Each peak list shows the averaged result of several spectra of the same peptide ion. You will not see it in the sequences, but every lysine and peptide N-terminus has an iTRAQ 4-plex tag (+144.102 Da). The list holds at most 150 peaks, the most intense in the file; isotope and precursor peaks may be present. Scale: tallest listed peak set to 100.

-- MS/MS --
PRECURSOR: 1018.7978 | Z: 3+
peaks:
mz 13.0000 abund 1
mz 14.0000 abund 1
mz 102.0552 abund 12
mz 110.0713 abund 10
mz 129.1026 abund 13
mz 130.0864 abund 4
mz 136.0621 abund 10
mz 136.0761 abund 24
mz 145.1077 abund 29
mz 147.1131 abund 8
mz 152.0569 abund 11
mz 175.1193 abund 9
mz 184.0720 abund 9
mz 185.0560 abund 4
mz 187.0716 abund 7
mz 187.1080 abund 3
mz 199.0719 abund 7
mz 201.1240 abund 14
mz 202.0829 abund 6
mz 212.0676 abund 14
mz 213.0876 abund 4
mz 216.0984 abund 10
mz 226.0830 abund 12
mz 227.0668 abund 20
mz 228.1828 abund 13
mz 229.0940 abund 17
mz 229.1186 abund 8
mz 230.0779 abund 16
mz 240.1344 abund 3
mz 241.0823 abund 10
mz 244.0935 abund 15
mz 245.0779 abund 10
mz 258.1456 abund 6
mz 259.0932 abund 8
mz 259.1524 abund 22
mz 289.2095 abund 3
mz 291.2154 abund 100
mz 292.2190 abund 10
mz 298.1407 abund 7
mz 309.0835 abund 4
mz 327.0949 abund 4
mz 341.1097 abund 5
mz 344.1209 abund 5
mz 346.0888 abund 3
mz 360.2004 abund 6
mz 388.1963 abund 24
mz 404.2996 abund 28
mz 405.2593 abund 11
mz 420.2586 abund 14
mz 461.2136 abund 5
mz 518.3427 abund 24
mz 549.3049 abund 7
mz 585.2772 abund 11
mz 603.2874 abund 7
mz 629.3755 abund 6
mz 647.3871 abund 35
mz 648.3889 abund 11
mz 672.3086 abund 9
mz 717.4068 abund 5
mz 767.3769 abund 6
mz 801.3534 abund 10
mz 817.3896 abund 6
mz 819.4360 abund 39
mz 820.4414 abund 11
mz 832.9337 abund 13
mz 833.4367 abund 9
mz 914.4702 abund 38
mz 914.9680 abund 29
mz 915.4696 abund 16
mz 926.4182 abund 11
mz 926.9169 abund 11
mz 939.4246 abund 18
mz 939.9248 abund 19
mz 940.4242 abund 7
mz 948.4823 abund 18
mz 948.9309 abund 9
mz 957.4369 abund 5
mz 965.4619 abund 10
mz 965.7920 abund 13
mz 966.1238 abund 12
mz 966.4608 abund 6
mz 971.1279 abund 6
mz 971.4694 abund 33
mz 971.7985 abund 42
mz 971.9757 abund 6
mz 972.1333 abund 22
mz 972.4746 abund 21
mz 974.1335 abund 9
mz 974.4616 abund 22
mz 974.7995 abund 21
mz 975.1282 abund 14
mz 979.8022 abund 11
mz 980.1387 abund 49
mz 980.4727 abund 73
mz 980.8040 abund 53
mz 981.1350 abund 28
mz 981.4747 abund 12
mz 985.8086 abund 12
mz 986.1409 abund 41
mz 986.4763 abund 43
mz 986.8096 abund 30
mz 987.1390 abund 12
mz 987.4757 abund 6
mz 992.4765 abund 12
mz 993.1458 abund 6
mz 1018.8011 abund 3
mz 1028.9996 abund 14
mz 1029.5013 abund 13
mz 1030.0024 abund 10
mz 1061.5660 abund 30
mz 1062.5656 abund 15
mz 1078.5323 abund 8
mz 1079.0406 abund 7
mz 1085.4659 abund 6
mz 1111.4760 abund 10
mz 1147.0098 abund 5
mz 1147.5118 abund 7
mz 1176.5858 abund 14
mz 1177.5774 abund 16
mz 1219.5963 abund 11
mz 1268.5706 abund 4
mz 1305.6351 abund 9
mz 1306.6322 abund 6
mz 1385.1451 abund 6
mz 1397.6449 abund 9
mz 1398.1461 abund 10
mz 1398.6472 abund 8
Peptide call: NENTS(+79.97)EVNDYSKEDIEGDENLK
Assignment confidence: 0.95
Could also be: -
Modifications: phosphorylation on S5; Formula: C115[13C]9H197N31[15N]3O53P; Monoisotopic mass: 3053.3716 Da; Share of listed intensity explained: 52%
Annotation:
y1 291.2154
y2 404.2996
y3 518.3427
y4 647.3871
y6 819.4360
y7 948.4823
y8 1061.5660
y9 1176.5858
y10 1305.6351
y12++ 832.9337
y13++ 914.4702
y15++ 1028.9996
y16++ 1078.5323
b1 259.1524
b2 388.1963
b4 603.2874
b17++ 1147.0098
y4-H2O 629.3755
y18-H3PO4++ 1177.5774
y19-NH3++ 1268.5706
b4-H2O 585.2772
b5-H3PO4 672.3086
b6-H3PO4 801.3534
a2 360.2004
precursor-H3PO4+++ 986.1409
precursor+++ 1018.8011
int(EG) 187.0716
int(EV-CO) 201.1240
int(ND-CO) 202.0829
int(NT) 216.0984
int(EN-H2O) 226.0830
int(ED-H2O) 227.0668
int(EV) 229.1186
int(ND) 230.0779
int(EN) 244.0935
int(ED) 245.0779
E immonium 102.0552
Y immonium 136.0761
tag ion 145.1077
y1 isotope 292.2190
y4 isotope 648.3889
y6 isotope 820.4414
y12++ isotope 833.4367
y13++ isotope 914.9680
y13++ 2nd isotope 915.4696
precursor-H3PO4+++ isotope 986.4763
precursor-H3PO4+++ 2nd isotope 986.8096
precursor-H3PO4+++ 3rd isotope 987.1390
y15++ isotope 1029.5013
y15++ 2nd isotope 1030.0024
y8 isotope 1062.5656
y16++ isotope 1079.0406
b17++ isotope 1147.5118
y10 isotope 1306.6322

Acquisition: The sample originates from Plasmodium falciparum. Precursors were fragmented using HCD.